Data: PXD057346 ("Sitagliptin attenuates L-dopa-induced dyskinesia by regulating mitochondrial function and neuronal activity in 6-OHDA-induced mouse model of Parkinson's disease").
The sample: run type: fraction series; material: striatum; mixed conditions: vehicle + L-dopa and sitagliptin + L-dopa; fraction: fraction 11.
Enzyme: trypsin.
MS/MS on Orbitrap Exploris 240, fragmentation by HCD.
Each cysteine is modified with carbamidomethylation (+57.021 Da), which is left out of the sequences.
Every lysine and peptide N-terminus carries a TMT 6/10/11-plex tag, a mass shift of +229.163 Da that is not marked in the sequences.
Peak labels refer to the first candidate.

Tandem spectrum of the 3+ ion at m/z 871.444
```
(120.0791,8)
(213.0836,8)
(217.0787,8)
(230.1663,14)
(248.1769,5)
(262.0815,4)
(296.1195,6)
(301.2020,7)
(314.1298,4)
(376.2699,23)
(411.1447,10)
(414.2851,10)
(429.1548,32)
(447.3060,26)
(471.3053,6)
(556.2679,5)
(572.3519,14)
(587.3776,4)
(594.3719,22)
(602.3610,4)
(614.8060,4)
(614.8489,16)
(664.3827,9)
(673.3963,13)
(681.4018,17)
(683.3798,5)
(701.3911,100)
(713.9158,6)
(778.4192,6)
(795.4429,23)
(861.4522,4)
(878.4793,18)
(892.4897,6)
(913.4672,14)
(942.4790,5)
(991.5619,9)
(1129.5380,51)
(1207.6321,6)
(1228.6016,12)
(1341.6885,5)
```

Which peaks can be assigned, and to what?
y1 = 376.2699, y2 = 447.3060, y3 = 594.3719, y4 = 681.4018, y5 = 795.4429, y6 = 942.4790, b1 = 301.2020, b2 = 414.2851, b3 = 471.3053, b4 = 572.3519, b5 = 701.3911, b7 = 913.4672, b9 = 1129.5380, b10 = 1228.6016, b11 = 1341.6885, y4-NH3 = 664.3827, y5-NH3 = 778.4192, y6-CH4SO = 878.4793, y7-CH4SO = 991.5619, y9-CH4SO = 1207.6321, b5-H2O = 683.3798, a5 = 673.3963, int PD = 213.0836, int DT = 217.0787, int M[+15.9949]N = 262.0815, int PDT-H2O = 296.1195, int PDT = 314.1298, int PDTD = 429.1548, F immonium = 120.0791, intact tag = 230.1663

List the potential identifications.
AIGTEPDTDVLSEIM[+15.9949]NSFAK [high, 99%]

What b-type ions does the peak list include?
b1, b2, b3, b4, b5, b7, b9, b10 and b11.